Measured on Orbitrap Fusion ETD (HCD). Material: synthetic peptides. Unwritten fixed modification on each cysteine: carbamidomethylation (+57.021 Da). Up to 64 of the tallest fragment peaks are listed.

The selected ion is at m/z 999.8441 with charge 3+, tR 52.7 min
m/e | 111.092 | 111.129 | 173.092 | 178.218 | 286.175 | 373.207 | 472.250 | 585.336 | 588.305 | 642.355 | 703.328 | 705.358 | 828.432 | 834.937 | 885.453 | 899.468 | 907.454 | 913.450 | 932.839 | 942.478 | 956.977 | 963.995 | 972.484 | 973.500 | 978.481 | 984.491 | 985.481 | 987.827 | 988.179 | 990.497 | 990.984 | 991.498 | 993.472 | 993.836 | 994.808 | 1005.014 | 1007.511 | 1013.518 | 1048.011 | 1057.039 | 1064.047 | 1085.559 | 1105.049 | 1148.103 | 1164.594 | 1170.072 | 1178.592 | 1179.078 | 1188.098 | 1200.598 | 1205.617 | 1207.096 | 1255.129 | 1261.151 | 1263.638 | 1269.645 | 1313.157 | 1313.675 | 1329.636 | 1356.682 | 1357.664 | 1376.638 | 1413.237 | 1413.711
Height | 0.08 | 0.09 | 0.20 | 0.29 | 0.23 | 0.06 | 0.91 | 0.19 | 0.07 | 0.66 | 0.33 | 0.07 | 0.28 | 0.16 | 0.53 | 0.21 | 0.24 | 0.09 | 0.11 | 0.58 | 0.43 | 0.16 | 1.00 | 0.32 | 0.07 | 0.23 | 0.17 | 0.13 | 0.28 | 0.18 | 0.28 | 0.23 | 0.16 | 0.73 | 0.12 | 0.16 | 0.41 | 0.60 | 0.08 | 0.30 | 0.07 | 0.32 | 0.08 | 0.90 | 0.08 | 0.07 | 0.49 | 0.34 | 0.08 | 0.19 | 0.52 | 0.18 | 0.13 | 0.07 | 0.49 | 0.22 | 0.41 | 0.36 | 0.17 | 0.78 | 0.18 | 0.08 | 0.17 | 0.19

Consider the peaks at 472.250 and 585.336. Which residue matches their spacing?
A gap of 113.086 fits leucine or isoleucine (L/I), residue mass 113.084.

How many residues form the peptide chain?
Number of residues: 28.

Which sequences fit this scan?
TALSSQDPALSLKENLEDISGWGLPEAR
Confidence: 0.99
Lower-ranked matches: none found

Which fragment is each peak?
m/z 472.250: y4
m/z 585.336: y5
m/z 642.355: y6
m/z 828.432: y7
m/z 885.453: y8
m/z 972.484: y9
m/z 1085.559: y10
m/z 1200.598: y11
m/z 1329.636: y12
m/z 907.454: y16 2+
m/z 963.995: y17 2+
m/z 1007.511: y18 2+
m/z 1064.047: y19 2+
m/z 1148.103: y21 2+
m/z 1205.617: y22 2+
m/z 1269.645: y23 2+
m/z 1313.157: y24 2+
m/z 1356.682: y25 2+
m/z 1413.237: y26 2+
m/z 942.478: y26 3+
m/z 173.092: b2
m/z 286.175: b3
m/z 373.207: b4
m/z 588.305: b6
m/z 703.328: b7
m/z 984.491: b10
m/z 834.937: b16 2+
m/z 899.468: b17 2+
m/z 956.977: b18 2+
m/z 1013.518: b19 2+
m/z 1057.039: b20 2+
m/z 1178.592: b22 2+
m/z 1207.096: b23 2+
m/z 1263.638: b24 2+
m/z 1261.151: y23-NH3 2+
m/z 1005.014: b19-NH3 2+
m/z 1048.011: b20-H2O 2+
m/z 1170.072: b22-NH3 2+
m/z 1255.129: b24-NH3 2+
m/z 993.836: prec-H2O 3+
m/z 973.500: y9 M+1
m/z 985.481: b10 M+1
m/z 1179.078: b22 2+ M+1
m/z 1313.675: y24 2+ M+1